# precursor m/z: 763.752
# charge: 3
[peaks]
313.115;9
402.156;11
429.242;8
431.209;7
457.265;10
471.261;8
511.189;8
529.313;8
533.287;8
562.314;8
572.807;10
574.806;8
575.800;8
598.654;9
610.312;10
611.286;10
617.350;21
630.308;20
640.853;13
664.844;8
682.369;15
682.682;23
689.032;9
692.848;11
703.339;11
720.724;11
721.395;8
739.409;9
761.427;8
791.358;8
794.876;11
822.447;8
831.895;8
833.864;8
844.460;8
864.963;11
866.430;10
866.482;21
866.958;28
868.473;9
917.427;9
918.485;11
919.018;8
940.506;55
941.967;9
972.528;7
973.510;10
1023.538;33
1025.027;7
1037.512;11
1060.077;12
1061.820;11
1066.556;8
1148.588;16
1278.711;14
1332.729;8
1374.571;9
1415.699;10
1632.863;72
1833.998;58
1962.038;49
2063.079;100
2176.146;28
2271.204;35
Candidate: LLTETVNSVIAHAPPSAQEALK 90%
Mods: none; Theoretical neutral mass: 2288.2376 Da; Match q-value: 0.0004; Order not shown by the fragments: N7-V9, I10-A11, P14-K22
What each peak is: {"y9": 940.506, "y11": 1148.588, "y11++": 574.806, "y13": 1332.729, "y16": 1632.863, "y17++": 866.482, "y19": 1962.038, "y20": 2063.079, "y21": 2176.146, "b4": 457.265, "b12": 1278.711, "y19-H2O++": 972.528, "y20-NH3++": 1023.538}

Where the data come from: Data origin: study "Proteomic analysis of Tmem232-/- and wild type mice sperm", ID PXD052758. Source organism: Mus musculus. The sample: material: sperm from caudal epididymis; time: 8 weeks old; multiplexed genotypes: Tmem232 knockout and wild type. Digestion protease: trypsin. Instrument = timsTOF Pro. The software merged each recognised isotope cluster into one peak at charge 1.